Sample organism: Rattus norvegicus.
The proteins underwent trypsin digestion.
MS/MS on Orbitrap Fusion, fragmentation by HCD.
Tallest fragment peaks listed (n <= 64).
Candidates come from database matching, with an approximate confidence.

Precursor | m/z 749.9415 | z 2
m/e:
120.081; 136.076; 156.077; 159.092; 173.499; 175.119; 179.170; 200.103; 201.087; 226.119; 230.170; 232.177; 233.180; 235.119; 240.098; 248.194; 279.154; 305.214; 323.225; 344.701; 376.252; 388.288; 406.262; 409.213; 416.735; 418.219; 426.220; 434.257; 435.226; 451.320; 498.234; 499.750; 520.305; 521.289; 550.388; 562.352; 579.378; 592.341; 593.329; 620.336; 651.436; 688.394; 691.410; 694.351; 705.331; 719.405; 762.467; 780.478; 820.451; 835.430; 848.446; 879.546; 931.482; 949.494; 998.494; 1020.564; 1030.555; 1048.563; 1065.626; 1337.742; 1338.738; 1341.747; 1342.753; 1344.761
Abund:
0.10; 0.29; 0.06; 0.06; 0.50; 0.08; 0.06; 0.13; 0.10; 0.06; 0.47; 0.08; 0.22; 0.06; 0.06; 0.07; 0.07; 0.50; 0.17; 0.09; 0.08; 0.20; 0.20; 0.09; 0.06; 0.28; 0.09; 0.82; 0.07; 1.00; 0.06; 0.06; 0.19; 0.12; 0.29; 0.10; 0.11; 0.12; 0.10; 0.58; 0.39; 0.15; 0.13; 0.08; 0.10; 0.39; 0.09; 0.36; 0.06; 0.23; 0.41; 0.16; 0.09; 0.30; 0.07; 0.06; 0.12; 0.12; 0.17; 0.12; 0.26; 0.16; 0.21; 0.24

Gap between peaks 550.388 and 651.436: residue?
The match is threonine (T): gap 101.048, residue mass 101.048.

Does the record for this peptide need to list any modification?
The answer is yes: a TMTpro tag on the N-terminus and a TMTpro tag on K7.

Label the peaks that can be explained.
451.320 = y1 +K[TMTpro], 550.388 = y2 +V, 651.436 = y3 +T, 780.478 = y4 +E, 879.546 = y5 +V, 1065.626 = y6 +W, 434.257 = b1 +[TMTpro]-E, 620.336 = b2 +W, 719.405 = b3 +V, 848.446 = b4 +E, 949.494 = b5 +T, 1048.563 = b6 +V, 762.467 = y4-H2O, 931.482 = b5-H2O, 1030.555 = b6-H2O, 406.262 = a1, 592.341 = a2, 691.410 = a3, 820.451 = a4, 1020.564 = a6, 159.092 = immonium W, 305.214 = whole tag

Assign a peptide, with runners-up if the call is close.
[TMTpro]-EWVETVK[TMTpro]
Assignment confidence: 0.99

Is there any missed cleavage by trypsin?
No.

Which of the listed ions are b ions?
b1, b2, b3, b4, b5 and b6.

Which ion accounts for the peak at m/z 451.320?
Ion y1 is the peak at m/z 451.320: the last residue (K), charge 1+.

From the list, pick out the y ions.
y1, y2, y3, y4, y5 and y6.